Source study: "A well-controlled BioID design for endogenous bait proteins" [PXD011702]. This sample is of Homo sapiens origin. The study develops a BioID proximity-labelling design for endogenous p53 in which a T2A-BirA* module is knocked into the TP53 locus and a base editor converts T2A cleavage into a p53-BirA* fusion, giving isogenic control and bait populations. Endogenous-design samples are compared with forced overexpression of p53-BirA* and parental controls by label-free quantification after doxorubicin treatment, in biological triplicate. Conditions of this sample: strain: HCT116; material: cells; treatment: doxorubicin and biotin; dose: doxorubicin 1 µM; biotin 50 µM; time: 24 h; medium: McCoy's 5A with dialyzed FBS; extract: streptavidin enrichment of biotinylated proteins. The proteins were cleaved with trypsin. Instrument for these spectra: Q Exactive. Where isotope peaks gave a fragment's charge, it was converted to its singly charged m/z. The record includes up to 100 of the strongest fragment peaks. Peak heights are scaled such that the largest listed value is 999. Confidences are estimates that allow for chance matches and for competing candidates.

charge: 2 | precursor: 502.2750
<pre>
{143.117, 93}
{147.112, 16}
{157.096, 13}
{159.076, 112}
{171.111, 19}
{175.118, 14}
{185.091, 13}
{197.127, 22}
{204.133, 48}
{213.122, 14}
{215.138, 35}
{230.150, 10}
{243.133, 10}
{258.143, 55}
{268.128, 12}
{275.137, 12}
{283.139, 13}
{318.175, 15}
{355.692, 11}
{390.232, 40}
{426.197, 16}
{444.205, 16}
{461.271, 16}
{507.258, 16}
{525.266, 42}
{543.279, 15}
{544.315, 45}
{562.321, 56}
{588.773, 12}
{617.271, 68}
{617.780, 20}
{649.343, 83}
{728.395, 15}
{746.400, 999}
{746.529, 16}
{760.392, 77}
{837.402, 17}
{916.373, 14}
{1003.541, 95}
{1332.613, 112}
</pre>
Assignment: TGVPSTASVGK
Conf.: 99%
Modifications: none
Theoretical neutral mass: 1002.5346 Da
Mass error: +0.9 ppm
Share of listed intensity explained: 72%
Bond coverage: 8 of 10
From protein: Protein ITPRID2 (ITPRID2, P28290)
Protein positions: 1127-1137
Observed mass: 1002.535 Da
Fragment matches: {"147.112": "y1", "157.096": "internal-GV", "159.076": "b2", "185.091": "internal-PS", "197.127": "internal-VP", "204.133": "y2", "230.150": "a3", "258.143": "b3", "390.232": "y4", "444.205": "internal-PSTAS", "461.271": "y5", "525.266": "b6-H2O", "543.279": "b6", "562.321": "y6", "649.343": "y7", "728.395": "y8-H2O", "746.400": "y8", "1003.541": "precursor"}